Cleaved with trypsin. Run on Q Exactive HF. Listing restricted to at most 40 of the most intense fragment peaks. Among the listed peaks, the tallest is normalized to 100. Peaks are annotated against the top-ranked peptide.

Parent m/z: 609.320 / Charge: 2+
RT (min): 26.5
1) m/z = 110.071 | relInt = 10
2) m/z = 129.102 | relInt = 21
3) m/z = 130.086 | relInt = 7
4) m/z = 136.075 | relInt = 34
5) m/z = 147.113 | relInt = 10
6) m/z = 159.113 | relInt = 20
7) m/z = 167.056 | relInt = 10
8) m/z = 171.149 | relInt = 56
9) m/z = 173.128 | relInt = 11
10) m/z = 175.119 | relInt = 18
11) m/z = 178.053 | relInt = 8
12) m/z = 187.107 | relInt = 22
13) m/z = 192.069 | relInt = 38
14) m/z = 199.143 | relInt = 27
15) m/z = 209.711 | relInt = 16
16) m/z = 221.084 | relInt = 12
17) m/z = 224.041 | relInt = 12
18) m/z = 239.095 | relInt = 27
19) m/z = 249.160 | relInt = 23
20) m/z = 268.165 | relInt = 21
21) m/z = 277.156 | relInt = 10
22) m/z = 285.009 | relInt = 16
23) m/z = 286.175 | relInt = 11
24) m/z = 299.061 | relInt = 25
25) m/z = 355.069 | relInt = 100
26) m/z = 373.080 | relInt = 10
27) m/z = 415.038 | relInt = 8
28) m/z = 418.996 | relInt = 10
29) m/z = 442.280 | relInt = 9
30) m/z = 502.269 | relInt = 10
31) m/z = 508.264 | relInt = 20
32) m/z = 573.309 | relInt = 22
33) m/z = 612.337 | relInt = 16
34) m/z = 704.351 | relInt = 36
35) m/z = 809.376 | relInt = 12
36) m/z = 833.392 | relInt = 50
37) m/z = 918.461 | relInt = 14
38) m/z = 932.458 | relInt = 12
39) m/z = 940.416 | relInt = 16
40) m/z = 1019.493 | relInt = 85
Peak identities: 175.12 = y1 +R; 502.27 = y4 +QQA; 573.31 = y5 +A; 704.35 = y6 +M; 833.39 = y7 +E; 932.46 = y8 +V; 1019.49 = y9 +S; 199.14 = b2 +VV; 286.18 = b3 +S; 268.17 = b3-H2O; 171.15 = a2
Rank 1: VVSVEMAQQAR
ID confidence: 0.99
Mods: none; Chemical formula: C50H88N16O17S; Calculated monoisotopic mass: 1216.6234 Da; Explained intensity: 39%; Bond coverage: 7 of 10; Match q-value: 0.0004; Measured neutral mass: 1216.625 Da; Order taken from the database: Q8-A10